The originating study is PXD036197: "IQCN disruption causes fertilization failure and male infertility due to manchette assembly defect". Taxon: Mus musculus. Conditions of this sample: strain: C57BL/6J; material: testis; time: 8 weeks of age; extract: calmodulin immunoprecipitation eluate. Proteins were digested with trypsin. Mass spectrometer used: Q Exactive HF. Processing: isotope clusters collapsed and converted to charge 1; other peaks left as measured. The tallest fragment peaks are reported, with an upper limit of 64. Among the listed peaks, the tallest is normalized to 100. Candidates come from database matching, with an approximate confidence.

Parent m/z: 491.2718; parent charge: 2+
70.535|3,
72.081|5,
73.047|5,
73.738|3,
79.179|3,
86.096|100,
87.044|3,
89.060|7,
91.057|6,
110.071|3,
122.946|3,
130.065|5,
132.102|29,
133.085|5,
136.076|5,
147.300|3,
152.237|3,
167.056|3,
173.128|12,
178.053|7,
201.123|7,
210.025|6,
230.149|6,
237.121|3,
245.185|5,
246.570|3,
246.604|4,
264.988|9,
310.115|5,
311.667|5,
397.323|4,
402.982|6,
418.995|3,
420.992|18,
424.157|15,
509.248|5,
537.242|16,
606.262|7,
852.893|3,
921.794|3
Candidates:
* DGHNLISLL: near certain
Elemental formula: C43H72N12O14
Calculated mass: 980.5291 Da
Intensity explained: 57%
Bonds covered: 5 of 8
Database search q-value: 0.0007
Stretches of unproven order: D1-H3, I6-S7
Fragment ions: [(86.096, "immonium L/I"), (110.071, "immonium H"), (132.102, "y1"), (173.128, "int IS-CO"), (201.123, "int IS"), (245.185, "y2"), (310.115, "b3"), (424.157, "b4"), (509.248, "a5"), (537.242, "b5")]